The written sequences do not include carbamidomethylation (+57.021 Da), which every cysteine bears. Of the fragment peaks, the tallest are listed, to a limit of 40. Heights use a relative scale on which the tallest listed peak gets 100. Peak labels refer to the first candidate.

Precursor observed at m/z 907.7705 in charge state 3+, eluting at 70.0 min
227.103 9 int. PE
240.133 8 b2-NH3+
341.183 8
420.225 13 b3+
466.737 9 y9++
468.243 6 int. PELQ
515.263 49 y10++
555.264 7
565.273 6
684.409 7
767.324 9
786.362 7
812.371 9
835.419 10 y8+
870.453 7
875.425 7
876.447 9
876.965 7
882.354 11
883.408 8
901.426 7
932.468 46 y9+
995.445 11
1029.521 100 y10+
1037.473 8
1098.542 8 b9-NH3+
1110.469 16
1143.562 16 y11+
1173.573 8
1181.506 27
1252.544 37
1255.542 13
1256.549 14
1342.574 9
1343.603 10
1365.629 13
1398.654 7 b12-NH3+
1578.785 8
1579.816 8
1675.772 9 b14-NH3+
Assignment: QKYPELQIDGENYNPPGANMMLAK, 0.60
Probably mixed in: YGTQLAADIDSDFGGER/2 at m/z 907.91, with 565.273 y5+; 882.354 y8+; 995.445 y9+; 1110.469 y10+; 1181.506 y11+; 1252.544 y12+; 1365.629 y13+

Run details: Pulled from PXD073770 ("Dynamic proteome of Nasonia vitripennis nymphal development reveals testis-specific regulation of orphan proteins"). This sample is of Nasonia vitripennis origin. Cleaved with trypsin. MS used: Q Exactive HF.